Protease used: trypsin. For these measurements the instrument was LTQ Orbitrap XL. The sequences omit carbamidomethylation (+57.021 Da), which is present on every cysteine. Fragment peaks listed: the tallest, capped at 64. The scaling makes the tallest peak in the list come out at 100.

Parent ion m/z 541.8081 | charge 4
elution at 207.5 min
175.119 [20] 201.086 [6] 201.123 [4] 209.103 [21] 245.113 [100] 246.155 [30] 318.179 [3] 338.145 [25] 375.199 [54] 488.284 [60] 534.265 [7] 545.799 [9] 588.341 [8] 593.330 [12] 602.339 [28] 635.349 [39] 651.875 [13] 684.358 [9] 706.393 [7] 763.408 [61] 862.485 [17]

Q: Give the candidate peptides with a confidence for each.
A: AHEPVKLVDTLVVGAFIEAR (very strong, 99%)

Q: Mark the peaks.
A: 175.12 is y1, 201.09 is int(EA), 209.10 is b2, 246.16 is y2, 318.18 is y5 2+, 338.15 is b3, 375.20 is y3, 488.28 is y4, 534.27 is b5, 545.80 is b10 2+, 588.34 is y11 2+, 593.33 is b11-H2O 2+, 602.34 is b11 2+, 635.35 is y5, 651.88 is b12 2+, 706.39 is y6, 763.41 is y7, 862.49 is y8

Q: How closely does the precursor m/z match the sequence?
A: Error in ppm: -0.9 (calculated m/z 541.8086).

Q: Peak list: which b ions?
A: b2, b3, b5, b10, b11 and b12.

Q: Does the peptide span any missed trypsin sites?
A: Uncut after K6; total 1.

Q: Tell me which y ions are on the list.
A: y1, y2, y3, y4, y5, y6, y7, y8 and y11.